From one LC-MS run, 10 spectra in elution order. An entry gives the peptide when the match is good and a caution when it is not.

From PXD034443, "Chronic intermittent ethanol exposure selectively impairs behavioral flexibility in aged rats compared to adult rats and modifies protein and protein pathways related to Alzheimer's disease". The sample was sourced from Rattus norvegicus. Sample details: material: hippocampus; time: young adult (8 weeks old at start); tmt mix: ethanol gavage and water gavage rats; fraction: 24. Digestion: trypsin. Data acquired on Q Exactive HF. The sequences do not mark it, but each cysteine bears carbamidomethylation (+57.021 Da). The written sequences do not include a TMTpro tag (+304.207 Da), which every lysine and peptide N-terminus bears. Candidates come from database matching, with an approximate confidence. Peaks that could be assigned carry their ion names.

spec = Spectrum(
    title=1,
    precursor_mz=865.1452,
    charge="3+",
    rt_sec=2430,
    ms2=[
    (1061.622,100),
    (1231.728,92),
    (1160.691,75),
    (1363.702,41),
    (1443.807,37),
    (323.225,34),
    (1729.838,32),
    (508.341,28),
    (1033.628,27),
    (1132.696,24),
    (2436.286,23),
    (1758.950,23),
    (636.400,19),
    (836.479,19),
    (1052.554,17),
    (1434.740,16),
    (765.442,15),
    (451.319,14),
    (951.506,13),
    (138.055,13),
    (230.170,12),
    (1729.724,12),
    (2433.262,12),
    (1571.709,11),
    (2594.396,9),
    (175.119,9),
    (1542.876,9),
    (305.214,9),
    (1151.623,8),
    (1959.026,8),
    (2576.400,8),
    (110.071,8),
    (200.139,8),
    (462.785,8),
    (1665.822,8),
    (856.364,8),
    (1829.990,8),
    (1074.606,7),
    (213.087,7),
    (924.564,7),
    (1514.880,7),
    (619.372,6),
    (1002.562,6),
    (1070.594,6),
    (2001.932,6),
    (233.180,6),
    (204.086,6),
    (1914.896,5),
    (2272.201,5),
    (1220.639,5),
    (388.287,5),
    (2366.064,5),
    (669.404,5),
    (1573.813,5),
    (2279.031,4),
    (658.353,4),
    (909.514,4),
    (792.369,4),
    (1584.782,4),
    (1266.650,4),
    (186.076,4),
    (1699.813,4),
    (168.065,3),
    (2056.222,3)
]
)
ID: unidentified

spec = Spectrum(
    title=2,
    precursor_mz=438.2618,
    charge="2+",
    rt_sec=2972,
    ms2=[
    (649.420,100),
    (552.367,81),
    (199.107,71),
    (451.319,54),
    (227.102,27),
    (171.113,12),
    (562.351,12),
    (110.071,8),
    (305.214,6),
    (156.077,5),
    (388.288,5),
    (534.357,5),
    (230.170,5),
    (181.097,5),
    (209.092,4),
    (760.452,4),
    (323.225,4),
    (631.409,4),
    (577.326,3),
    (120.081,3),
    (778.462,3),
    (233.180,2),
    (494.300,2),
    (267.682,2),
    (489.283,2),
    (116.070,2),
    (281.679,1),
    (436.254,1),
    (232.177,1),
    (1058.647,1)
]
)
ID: unassigned

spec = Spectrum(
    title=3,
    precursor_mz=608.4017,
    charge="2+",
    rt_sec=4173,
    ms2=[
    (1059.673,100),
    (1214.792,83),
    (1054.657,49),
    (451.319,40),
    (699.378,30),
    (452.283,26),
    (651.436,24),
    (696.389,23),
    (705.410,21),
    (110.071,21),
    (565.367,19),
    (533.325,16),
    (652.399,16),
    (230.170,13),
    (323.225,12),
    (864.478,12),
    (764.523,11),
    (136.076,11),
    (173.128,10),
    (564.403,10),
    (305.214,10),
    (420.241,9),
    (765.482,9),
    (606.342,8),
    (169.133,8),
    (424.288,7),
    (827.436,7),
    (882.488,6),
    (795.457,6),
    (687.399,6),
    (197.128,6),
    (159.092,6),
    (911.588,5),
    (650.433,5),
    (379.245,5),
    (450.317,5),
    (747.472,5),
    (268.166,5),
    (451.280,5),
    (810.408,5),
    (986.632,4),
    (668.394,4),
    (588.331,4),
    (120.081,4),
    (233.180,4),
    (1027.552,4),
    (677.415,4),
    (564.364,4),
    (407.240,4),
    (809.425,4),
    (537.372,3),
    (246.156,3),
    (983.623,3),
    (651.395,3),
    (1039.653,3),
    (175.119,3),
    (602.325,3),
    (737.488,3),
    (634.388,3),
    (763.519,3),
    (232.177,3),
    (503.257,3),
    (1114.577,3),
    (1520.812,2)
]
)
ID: no confident match

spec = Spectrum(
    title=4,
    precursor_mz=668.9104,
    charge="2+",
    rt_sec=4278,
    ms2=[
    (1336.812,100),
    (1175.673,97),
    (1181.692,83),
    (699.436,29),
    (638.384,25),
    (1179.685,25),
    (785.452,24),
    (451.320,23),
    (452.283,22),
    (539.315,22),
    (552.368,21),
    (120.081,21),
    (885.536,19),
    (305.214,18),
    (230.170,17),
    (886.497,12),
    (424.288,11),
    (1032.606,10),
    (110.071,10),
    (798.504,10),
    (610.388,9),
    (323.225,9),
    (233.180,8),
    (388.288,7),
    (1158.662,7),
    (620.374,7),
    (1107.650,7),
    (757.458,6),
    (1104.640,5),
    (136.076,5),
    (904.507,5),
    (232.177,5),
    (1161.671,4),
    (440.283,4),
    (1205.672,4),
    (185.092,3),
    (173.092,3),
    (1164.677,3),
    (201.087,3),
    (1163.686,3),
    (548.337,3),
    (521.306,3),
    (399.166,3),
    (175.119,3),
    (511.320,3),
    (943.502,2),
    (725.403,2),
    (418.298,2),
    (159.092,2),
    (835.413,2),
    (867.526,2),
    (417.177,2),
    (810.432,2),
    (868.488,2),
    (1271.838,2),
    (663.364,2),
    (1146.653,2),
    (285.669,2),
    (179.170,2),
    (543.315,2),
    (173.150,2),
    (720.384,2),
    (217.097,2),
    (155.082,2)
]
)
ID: not identified

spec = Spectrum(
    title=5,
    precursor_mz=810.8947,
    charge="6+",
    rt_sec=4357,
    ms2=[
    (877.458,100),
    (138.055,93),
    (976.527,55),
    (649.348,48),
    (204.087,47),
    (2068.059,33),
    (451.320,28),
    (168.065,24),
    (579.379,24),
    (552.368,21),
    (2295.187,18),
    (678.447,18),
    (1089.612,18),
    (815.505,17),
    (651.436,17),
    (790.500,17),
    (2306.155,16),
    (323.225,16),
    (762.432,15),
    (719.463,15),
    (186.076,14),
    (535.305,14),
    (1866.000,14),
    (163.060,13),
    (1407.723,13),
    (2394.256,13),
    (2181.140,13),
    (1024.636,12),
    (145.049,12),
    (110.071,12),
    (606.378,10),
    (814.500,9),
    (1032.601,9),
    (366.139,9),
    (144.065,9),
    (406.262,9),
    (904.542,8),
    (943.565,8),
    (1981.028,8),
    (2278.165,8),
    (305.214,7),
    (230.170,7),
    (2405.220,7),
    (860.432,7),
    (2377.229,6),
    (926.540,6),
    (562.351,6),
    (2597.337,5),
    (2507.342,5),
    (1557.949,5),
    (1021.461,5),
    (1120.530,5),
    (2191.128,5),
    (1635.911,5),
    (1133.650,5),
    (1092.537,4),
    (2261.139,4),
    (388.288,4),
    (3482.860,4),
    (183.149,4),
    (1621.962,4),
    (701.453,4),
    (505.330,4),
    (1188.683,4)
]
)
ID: not identified

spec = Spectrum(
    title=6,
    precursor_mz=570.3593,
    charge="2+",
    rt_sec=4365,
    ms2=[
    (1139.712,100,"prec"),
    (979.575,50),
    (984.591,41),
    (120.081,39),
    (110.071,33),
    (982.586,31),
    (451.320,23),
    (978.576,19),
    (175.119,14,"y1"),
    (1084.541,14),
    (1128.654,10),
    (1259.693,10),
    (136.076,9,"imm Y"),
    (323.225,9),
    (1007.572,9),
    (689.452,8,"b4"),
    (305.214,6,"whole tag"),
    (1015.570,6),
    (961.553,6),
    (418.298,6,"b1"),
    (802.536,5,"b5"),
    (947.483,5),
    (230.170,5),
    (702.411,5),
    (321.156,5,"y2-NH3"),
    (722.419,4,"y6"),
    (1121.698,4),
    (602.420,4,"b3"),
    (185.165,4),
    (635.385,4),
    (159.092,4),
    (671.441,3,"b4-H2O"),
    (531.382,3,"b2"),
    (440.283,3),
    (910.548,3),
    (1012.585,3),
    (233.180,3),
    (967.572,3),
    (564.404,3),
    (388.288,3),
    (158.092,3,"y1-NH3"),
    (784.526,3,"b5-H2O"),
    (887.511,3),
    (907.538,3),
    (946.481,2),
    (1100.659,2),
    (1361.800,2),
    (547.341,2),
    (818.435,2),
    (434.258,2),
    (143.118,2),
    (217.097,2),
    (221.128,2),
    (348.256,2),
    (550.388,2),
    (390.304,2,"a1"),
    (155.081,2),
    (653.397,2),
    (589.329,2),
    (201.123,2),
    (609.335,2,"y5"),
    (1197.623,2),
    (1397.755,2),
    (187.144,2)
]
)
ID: LLASLYR
Confidence: probable, 85%
Also possible: nothing close

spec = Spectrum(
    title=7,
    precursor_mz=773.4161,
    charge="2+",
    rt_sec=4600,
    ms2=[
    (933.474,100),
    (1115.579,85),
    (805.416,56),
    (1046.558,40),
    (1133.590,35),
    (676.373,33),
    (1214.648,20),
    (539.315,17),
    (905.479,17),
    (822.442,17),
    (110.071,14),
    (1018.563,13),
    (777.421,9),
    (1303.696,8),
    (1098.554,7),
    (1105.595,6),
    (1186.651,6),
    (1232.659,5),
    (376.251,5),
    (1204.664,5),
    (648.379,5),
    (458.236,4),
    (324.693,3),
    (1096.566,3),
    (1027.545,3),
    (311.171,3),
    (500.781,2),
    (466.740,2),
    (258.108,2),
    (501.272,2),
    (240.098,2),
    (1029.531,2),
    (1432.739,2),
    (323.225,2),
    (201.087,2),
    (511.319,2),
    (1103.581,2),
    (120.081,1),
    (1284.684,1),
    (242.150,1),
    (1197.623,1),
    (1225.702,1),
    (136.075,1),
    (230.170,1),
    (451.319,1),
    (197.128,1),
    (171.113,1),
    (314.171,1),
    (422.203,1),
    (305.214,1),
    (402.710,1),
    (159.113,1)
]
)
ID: no peptide assigned

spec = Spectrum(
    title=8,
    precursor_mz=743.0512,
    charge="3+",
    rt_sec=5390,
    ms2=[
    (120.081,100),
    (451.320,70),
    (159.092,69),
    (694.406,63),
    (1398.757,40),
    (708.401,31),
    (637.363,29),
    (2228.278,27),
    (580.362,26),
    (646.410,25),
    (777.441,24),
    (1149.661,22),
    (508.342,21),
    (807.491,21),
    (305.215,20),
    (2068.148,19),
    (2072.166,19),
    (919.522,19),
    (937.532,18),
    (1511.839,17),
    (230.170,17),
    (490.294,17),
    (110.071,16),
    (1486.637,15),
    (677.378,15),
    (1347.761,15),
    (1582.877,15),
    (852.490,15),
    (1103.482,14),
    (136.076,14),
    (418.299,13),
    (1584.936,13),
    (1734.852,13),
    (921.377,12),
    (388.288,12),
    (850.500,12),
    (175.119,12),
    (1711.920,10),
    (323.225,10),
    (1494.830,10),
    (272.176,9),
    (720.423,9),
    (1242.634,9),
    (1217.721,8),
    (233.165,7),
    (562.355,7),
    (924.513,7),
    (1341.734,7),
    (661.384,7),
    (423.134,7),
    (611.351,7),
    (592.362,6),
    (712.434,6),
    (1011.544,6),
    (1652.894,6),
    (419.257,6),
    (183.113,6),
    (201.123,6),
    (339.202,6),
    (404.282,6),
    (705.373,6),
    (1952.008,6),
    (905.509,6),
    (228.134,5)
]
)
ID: none found

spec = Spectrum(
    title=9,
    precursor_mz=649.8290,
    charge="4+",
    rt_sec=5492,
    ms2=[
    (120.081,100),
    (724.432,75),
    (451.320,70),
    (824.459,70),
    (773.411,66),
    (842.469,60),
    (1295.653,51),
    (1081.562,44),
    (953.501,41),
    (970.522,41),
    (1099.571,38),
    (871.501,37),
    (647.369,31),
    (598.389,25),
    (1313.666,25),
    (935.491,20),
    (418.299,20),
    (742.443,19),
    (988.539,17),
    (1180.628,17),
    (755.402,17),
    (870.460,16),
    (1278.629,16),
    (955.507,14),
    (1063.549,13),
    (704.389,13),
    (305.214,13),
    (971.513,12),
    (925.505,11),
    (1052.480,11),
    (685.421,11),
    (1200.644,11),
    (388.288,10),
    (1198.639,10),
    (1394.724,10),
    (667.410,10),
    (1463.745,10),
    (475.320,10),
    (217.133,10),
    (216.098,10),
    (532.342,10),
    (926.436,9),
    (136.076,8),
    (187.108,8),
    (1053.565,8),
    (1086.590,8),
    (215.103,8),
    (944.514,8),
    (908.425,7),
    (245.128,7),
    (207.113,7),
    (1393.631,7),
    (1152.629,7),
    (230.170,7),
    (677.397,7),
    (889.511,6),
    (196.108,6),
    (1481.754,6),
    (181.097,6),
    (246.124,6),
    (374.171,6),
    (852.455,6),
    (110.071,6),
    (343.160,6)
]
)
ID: no confident match

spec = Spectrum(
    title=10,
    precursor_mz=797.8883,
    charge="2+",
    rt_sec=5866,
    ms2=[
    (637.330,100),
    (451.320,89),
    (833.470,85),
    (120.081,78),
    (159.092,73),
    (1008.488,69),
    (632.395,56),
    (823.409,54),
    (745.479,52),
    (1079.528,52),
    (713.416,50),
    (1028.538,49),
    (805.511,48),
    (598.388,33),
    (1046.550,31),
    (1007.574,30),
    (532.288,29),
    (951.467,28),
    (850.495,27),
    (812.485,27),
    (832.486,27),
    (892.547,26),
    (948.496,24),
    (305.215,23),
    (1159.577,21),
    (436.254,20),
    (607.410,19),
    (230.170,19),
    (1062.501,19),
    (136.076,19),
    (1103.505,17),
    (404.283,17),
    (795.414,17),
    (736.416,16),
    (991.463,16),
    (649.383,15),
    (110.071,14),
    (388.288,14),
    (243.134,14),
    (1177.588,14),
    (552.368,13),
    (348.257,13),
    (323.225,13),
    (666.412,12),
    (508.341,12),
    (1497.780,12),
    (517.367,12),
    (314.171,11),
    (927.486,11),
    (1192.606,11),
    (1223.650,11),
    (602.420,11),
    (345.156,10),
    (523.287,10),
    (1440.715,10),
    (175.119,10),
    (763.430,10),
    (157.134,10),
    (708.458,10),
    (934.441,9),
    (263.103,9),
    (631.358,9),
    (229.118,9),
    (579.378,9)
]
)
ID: no peptide assigned